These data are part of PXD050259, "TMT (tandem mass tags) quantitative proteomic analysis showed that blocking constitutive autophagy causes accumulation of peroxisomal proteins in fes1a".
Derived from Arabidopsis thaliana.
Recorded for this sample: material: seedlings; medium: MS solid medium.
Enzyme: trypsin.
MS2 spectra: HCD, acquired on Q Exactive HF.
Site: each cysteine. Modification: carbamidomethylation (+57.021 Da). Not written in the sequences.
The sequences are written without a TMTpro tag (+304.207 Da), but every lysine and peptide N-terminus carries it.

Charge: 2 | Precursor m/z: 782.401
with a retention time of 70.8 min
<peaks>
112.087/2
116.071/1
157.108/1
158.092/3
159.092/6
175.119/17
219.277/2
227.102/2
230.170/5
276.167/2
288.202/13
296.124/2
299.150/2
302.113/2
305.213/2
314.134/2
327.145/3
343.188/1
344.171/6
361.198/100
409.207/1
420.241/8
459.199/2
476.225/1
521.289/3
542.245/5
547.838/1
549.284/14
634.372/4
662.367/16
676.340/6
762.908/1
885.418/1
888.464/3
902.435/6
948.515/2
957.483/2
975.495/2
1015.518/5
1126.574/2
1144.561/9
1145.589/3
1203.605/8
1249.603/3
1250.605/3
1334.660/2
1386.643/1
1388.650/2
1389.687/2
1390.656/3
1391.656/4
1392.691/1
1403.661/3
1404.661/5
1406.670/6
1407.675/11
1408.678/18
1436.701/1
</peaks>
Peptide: DELPESIDWR
Confidence: 99%
Could also be: none found
Formula: C63[13C]7H107N15[15N]2O23
Share of listed intensity explained: 71%
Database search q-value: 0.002
Neutral mass: 1562.787 Da
Assignments: 112.087: immonium R-NH3, 157.108: y(1)-H2O, 158.092: y(1)-NH3, 159.092: immonium W, 175.119: y(1), 227.102: PE internal, 296.124: PES-H2O internal, 302.113: DW internal, 305.213: intact tag, 314.134: PES internal, 343.188: y(2)-H2O, 344.171: y(2)-NH3, 361.198: y(2), 420.241: b(1), 459.199: y(3)-NH3, 476.225: y(3), 521.289: a(2), 542.245: PESID internal, 549.284: b(2), 634.372: a(3), 662.367: b(3), 676.340: y(5), 888.464: b(5), 902.435: y(7), 957.483: b(6)-H2O, 975.495: b(6), 1015.518: y(8), 1144.561: y(9), 1203.605: b(8), 1389.687: b(9)